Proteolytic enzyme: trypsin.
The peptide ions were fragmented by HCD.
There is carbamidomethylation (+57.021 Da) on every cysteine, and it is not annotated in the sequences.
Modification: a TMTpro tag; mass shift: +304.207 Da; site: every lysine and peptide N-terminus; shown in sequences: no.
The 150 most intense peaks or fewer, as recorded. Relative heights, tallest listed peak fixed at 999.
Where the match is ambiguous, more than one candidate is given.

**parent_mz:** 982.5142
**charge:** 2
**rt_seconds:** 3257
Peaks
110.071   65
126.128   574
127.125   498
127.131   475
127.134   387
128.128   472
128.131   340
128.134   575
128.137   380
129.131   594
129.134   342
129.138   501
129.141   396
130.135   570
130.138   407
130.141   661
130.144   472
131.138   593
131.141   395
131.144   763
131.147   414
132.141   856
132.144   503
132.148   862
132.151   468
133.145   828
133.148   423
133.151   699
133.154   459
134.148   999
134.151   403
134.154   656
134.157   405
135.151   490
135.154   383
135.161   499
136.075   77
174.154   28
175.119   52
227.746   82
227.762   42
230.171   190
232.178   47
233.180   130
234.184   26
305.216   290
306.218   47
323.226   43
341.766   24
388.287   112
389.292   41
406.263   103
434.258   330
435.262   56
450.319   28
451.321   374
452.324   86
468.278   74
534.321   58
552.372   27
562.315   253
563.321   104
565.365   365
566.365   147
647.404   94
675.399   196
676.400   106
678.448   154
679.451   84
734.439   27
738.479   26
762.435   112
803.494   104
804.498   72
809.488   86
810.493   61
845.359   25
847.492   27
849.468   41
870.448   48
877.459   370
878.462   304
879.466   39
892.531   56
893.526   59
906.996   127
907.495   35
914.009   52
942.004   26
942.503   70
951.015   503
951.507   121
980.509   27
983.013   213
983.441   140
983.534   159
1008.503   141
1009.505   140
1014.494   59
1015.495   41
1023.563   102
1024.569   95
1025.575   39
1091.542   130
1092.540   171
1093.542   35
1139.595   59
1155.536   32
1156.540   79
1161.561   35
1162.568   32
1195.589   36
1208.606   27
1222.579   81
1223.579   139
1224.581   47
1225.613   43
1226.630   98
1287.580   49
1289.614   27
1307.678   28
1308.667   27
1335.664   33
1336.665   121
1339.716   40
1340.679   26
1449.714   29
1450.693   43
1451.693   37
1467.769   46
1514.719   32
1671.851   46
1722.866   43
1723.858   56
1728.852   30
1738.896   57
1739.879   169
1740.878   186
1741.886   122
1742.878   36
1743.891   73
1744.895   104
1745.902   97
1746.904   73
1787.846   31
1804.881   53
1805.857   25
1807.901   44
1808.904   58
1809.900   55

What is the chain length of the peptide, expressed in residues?
11 residues in total.

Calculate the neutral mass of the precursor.
1963.014 Da, found by subtracting 1.00728 from the m/z and multiplying the difference by 2.

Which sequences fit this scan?
EQLSDMM(ox)MINK
How sure: 0.95

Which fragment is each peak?
m/z 126.128: reporter
m/z 127.125: reporter
m/z 127.131: reporter
m/z 127.134: reporter
m/z 128.128: reporter
m/z 128.131: reporter
m/z 128.134: reporter
m/z 128.137: reporter
m/z 129.131: reporter
m/z 129.134: reporter
m/z 129.138: reporter
m/z 129.141: reporter
m/z 130.135: reporter
m/z 130.138: reporter
m/z 130.141: reporter
m/z 130.144: reporter
m/z 131.138: reporter
m/z 131.141: reporter
m/z 131.144: reporter
m/z 131.147: reporter
m/z 132.141: reporter
m/z 132.144: reporter
m/z 132.148: reporter
m/z 132.151: reporter
m/z 133.145: reporter
m/z 133.148: reporter
m/z 133.151: reporter
m/z 133.154: reporter
m/z 134.148: reporter
m/z 134.151: reporter
m/z 134.154: reporter
m/z 134.157: reporter
m/z 135.151: reporter
m/z 135.154: reporter
m/z 135.161: reporter
m/z 305.216: intact tag
m/z 306.218: intact tag isotope
m/z 406.263: a1
m/z 434.258: b1
m/z 435.262: b1 isotope
m/z 451.321: y1
m/z 452.324: y1 isotope
m/z 534.321: a2
m/z 562.315: b2
m/z 563.321: b2 isotope
m/z 565.365: y2
m/z 566.365: y2 isotope
m/z 647.404: a3
m/z 675.399: b3
m/z 676.400: b3 isotope
m/z 678.448: y3
m/z 679.451: y3 isotope
m/z 734.439: a4
m/z 762.435: b4
m/z 809.488: y4
m/z 810.493: y4 isotope
m/z 849.468: a5
m/z 877.459: b5
m/z 878.462: b5 isotope
m/z 879.466: b5 2nd isotope
m/z 892.531: y5-CH4SO
m/z 980.509: a6
m/z 1008.503: b6
m/z 1009.505: b6 isotope
m/z 1023.563: y6-CH4SO
m/z 1024.569: y6-CH4SO isotope
m/z 1025.575: y6-CH4SO 2nd isotope
m/z 1091.542: b7-CH4SO
m/z 1092.540: b7-CH4SO isotope
m/z 1093.542: b7-CH4SO 2nd isotope
m/z 1155.536: b7
m/z 1222.579: b8-CH4SO
m/z 1289.614: y8
m/z 1335.664: b9-CH4SO
m/z 1449.714: b10-CH4SO

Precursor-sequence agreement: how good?
The m/z calculates to 982.5110, so the error is +3.3 ppm.

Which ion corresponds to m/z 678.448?
m/z: 678.448 | Ion: y3 | Description: the last 3 residues (INK), charge 1+

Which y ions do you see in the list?
y1, y2, y3, y4 and y8.

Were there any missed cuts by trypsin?
Missed cleavages: none.